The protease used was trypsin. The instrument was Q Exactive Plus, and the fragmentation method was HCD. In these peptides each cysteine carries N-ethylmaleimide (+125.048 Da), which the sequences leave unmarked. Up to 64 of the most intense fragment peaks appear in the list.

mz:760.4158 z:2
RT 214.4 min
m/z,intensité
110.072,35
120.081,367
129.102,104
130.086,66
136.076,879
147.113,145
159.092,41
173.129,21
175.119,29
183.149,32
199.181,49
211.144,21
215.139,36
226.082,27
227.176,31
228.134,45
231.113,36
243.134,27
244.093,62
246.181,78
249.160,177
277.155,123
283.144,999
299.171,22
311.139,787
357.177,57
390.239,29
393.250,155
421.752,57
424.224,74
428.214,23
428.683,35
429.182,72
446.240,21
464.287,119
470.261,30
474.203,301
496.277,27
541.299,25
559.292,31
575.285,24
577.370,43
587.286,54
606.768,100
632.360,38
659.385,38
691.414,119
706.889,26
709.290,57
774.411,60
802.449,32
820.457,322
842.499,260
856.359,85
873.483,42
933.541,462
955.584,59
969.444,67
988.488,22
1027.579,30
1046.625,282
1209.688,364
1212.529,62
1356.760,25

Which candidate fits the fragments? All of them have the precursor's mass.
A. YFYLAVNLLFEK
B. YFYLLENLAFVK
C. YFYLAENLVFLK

B = YFYLLENLAFVK.

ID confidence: 99%
Marked peaks:
283.14,a_2
136.08,Imm-Y
311.14,b_2
933.54,y_8
120.08,Imm-F
1209.69,y_10
820.46,y_7
474.20,b_3
1046.63,y_9
249.16,int YL-CO
393.25,y_3
147.11,y_1
277.16,int YL
464.29,y_4
691.41,y_6
129.10,y_1-H2O
246.18,y_2
424.22,int FYL
130.09,y_1-NH3
244.09,int EN
357.18,int LEN
587.29,b_4
199.18,int LL-CO
228.13,int NL
577.37,y_5
215.14,int LE-CO
802.45,y_7-H2O
227.18,int LL
559.29,a_4
470.26,int LLEN
390.24,int YLL
226.08,int EN-H2O
243.13,int LE
1356.76,y_11
428.21,int ENLA
299.17,int NLA
446.24,int NLAF